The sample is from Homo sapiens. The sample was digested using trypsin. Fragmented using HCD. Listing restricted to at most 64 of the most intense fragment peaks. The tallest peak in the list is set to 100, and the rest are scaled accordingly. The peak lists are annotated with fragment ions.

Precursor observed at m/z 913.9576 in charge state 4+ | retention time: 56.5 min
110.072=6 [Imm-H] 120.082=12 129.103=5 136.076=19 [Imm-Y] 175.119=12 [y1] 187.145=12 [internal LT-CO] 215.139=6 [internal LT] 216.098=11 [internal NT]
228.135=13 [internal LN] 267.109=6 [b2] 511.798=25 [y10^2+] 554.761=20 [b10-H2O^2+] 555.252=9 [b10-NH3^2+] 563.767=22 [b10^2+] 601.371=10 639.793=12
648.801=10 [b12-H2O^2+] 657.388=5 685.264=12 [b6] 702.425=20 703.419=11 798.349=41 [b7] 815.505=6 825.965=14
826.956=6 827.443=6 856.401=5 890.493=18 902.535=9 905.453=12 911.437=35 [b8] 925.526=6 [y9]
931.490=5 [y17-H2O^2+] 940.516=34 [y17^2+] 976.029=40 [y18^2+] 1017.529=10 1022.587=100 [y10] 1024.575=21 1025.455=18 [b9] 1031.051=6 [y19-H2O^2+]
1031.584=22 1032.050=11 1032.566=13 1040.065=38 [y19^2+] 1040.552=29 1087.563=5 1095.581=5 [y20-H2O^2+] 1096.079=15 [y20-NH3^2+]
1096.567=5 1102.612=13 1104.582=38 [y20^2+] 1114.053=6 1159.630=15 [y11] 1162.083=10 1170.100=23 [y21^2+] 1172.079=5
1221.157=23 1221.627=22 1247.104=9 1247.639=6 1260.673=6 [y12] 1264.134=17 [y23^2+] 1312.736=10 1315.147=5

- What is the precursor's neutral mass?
  It comes to 3651.801 Da, via (m/z − 1.00728) × 4.

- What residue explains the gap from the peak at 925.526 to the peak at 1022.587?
  Spacing 97.061 -> proline (P), residue mass 97.053.

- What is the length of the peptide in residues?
  33 residues.

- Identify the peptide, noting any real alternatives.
  EHAM[+15.9949]EALLNTSTMEQATEYLLTHPPPIMGGVVR, 99%

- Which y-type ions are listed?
  y1, y9, y10, y11, y12, y17, y18, y19, y20, y21 and y23.

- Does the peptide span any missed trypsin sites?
  No missed sites.